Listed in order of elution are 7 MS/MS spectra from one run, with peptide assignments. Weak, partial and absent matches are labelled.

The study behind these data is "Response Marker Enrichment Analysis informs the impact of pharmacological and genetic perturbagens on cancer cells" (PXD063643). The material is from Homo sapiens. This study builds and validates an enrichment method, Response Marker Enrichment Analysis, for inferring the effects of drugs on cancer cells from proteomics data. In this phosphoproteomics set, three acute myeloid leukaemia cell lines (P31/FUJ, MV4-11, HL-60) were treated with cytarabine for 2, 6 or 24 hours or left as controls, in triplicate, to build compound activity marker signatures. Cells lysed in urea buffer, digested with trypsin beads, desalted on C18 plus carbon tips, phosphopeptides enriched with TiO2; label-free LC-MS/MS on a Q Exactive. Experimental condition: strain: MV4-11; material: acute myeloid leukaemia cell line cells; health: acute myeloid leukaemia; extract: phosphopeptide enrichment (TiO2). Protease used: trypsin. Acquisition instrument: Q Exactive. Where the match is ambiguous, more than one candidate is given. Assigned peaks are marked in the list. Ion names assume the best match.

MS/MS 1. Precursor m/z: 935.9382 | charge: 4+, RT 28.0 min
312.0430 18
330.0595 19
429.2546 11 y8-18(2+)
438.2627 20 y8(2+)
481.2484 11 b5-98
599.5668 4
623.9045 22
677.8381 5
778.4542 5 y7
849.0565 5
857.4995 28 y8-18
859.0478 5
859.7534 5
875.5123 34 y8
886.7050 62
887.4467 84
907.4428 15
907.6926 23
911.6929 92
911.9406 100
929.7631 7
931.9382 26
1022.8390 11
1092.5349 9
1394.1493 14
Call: ARPSS(ph)PSTSWHRPASPC(cam)PS(ph)PGPGHTLPPKPPSPR (very low, 10%) / ARPSS(ph)PSTSWHRPAS(ph)PC(cam)PSPGPGHTLPPKPPSPR (very low, 10%) / ARPSSPSTSWHRPASPC(cam)PS(ph)PGPGHT(ph)LPPKPPSPR (very low, 10%) / other (medium, 70%)
These differ only in where the modification sits.
Observed mass: 3739.724 Da

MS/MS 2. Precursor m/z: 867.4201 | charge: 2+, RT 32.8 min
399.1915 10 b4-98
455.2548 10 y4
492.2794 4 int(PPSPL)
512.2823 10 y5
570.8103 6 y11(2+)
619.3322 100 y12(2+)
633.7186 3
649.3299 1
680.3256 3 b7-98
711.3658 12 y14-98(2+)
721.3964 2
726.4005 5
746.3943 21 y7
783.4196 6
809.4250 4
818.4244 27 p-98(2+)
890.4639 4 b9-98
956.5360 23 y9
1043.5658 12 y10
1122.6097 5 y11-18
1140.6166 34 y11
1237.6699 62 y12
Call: TLS(ph)DPPSPLPHGPPNK (fairly high, 90%) / T(ph)LSDPPSPLPHGPPNK (very low, 10%)
These differ only in where the modification sits.
From protein: Arf-GAP with SH3 domain, ANK repeat and PH domain-containing protein 1 (ASAP1, Q9ULH1)
Location: 837-852
Observed mass: 1732.826 Da

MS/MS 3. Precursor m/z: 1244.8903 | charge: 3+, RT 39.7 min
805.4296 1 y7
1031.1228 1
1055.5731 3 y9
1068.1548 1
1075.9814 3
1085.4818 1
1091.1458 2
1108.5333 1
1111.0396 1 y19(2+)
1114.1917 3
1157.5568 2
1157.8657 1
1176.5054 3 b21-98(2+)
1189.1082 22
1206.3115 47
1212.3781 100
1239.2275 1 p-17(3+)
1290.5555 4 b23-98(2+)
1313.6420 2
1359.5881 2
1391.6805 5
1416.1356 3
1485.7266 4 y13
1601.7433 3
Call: S(ph)PEGEQEDRPGLHAYEKEDSDEVHLEELSLSK (low, 55%) / other (low, 45%)
Observed mass: 3731.649 Da

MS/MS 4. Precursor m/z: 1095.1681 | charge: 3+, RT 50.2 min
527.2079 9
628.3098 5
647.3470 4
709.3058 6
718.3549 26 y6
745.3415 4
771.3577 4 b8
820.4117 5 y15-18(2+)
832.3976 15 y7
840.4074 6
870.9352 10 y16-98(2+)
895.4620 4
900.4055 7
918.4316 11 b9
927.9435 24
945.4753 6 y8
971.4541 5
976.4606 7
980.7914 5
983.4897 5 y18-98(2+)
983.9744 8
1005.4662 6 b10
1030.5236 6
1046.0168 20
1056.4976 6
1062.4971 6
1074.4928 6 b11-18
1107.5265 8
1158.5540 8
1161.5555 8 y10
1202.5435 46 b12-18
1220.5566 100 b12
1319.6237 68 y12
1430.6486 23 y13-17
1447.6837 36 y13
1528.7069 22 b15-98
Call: GSLSTTSHFSSQPQT(ph)PIQGTSELNPFSDPR (fairly high, 90%)
From protein: Runt-related transcription factor 3 (RUNX3, Q13761)
Location: 217-246
Observed mass: 3282.482 Da

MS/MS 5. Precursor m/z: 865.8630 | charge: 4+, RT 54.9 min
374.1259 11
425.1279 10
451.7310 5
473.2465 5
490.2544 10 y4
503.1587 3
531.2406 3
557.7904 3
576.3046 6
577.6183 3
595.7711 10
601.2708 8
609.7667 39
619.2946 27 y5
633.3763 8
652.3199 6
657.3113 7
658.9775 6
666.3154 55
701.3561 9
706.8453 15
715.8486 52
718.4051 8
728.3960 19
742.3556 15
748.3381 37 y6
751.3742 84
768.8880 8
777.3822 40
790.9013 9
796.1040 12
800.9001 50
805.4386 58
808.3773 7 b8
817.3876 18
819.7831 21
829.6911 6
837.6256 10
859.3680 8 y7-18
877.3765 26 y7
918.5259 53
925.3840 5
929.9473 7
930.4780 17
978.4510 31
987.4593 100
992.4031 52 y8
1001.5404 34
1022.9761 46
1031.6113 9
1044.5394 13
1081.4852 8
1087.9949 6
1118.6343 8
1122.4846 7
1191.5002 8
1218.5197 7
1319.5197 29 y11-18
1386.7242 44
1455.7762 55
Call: C(cam)GSGPVHIS(ph)GQHLVAVEEDAESEDEEEEDVK (very low, 35%) / C(cam)GSGPVHISGQHLVAVEEDAES(ph)EDEEEEDVK (very low, 15%) / C(cam)GS(ph)GPVHISGQHLVAVEEDAESEDEEEEDVK (very low, 5%) / other (low, 45%)
These differ only in where the modification sits.
Observed mass: 3459.423 Da

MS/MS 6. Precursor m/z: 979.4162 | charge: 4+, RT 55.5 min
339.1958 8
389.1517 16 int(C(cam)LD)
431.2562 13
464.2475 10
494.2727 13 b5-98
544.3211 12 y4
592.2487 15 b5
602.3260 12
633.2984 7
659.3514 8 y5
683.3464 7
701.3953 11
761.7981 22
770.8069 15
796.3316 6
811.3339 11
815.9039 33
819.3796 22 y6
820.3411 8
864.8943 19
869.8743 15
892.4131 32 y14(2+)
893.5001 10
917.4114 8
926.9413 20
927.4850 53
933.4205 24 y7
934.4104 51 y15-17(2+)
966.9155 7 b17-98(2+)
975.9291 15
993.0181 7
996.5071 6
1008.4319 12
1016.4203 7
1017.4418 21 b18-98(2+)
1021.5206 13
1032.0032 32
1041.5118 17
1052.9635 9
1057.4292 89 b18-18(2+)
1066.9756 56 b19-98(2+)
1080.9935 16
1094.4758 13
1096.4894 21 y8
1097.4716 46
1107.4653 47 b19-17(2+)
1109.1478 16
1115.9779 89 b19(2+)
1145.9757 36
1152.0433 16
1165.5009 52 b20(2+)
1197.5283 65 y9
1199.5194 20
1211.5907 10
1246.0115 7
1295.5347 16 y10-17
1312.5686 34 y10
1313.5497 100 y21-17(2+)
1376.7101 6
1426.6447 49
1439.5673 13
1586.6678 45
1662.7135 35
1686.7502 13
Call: AKS(ph)PQPPVEEEDEHFDDTVVC(cam)LDTYNC(cam)DLHFK (fairly high, 90%)
From protein: Heterogeneous nuclear ribonucleoprotein U (HNRNPU, Q00839)
Location: 269-300
Observed mass: 3913.636 Da

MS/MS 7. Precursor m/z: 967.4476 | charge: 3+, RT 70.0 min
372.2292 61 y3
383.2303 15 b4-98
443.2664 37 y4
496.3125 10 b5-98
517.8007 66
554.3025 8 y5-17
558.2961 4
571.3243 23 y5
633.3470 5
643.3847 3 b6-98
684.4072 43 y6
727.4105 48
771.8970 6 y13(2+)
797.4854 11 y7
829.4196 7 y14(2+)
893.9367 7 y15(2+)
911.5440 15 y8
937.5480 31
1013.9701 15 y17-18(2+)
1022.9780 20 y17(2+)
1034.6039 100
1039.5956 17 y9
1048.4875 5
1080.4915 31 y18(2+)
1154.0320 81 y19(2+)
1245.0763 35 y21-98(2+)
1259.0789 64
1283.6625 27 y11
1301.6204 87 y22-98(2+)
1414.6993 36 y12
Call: TVLS(ph)LFDEEEDKMEDQNIIQAPQK (fairly high, 95%)
Observed mass: 2899.321 Da